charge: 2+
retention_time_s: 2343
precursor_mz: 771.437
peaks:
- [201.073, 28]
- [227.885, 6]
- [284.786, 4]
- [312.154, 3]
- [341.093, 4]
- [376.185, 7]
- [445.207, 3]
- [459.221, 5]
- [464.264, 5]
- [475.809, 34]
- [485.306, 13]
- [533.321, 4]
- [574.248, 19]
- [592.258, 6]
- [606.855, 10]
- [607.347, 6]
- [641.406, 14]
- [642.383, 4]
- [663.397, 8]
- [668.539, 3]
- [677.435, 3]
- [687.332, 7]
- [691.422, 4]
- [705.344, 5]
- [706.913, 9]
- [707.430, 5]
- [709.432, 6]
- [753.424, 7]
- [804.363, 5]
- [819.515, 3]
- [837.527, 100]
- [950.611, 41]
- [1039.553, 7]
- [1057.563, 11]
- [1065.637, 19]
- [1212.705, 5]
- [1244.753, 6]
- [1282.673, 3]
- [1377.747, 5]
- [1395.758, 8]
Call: Q(deam)SLFDLPVRPGAIK
Chance of being right: 99%
Molecular formula: C71H116N18O20
Calculated mass: 1540.8613 Da
Matched intensity: 77%
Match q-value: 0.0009
Measured neutral mass: 1540.859 Da
Fragment matches: [(312.15, "b3-H2O"), (376.19, "internal LFD"), (459.22, "b4-H2O"), (475.81, "y9++"), (485.31, "y5"), (533.32, "y10++"), (574.25, "b5-H2O"), (592.26, "b5"), (606.86, "y11++"), (641.41, "y6"), (663.40, "y12++"), (687.33, "b6-H2O"), (705.34, "b6"), (706.91, "y13++"), (837.53, "y8"), (950.61, "y9"), (1039.55, "b9-H2O"), (1057.56, "b9"), (1065.64, "y10"), (1212.71, "y11"), (1282.67, "b12"), (1377.75, "b13-H2O"), (1395.76, "b13")]

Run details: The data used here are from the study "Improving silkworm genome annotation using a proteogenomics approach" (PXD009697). This sample is of Bombyx mori origin. Proteogenomic reannotation of the silkworm genome using about 9.8 million mass spectra pooled from earlier proteomics analyses of many silkworm tissues (silk glands, gonads, head, brain, endocrine glands, hemolymph, fat body, embryo) of domestic silkworm and posterior silk gland of wild silkworm. Spectra were searched to find new genes, splice variants and corrected gene models. Protein digestion was performed with trypsin. Tandem mass spectra were obtained on LTQ Orbitrap.